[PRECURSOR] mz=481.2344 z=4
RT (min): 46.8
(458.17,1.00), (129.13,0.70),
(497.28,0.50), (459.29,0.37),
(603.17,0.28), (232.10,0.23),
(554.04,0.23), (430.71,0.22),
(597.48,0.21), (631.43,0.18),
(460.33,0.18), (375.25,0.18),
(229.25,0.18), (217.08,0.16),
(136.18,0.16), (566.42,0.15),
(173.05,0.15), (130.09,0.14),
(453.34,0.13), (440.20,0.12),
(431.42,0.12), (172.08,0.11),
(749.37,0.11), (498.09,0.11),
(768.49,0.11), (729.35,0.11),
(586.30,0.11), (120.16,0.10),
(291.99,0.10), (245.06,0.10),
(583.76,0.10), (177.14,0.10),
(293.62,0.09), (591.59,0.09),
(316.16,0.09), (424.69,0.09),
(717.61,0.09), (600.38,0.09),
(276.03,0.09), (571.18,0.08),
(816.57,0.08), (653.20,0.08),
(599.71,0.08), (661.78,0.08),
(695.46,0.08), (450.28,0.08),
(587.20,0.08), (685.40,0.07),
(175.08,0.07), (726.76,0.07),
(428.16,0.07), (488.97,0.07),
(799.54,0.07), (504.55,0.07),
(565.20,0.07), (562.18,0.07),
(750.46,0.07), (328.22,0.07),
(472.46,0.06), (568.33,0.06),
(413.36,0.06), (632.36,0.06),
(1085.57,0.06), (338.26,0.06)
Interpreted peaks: 175.08 -> y1 +R, 232.10 -> y2 +G, 458.17 -> y4 +PE, 586.30 -> y5 +K, 293.62 -> y5^2, 749.37 -> y6 +Y, 375.25 -> y6^2, 497.28 -> y8^2 +DE, 554.04 -> y9^2 +L, 597.48 -> y10^2 +S, 661.78 -> y11^2 +E, 565.20 -> y14^3 +KLE, 603.17 -> y16^3 +GG, 173.05 -> b2 +N[+0.9840]G, 600.38 -> b6, 729.35 -> b7 +E, 568.33 -> y5-H2O, 453.34 -> b5-H2O, 440.20 -> y4-H2O or y7^2, 136.18 -> imm Y, 459.29 -> y4 M+1, 750.46 -> y6 M+1
Candidate peptides:
  N[+0.9840]GGKLEESLDEYKPEGR | strong
PTMs: deamidation on N1
Formula: C81H128N22O32
Precursor error: +1.0 ppm
Matched intensity: 48%
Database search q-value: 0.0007
Protein: MxaD protein (mxaD, Q49142)
Position in protein: 77-93
Measured neutral mass: 1920.908 Da

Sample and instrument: Source species: Methylorubrum extorquens PA1. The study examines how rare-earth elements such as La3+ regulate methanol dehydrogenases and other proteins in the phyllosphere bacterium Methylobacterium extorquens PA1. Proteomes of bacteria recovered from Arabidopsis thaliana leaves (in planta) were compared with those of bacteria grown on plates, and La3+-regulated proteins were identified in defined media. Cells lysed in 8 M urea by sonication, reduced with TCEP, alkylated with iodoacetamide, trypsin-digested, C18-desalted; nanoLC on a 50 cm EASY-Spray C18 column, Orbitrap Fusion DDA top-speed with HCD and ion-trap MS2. The sample: strain: PA1; material: bacterial cells. Enzyme: trypsin. MS instrument: Orbitrap Fusion | fragmentation: HCD. Expect fragment mass errors of up to 0.5 m/z.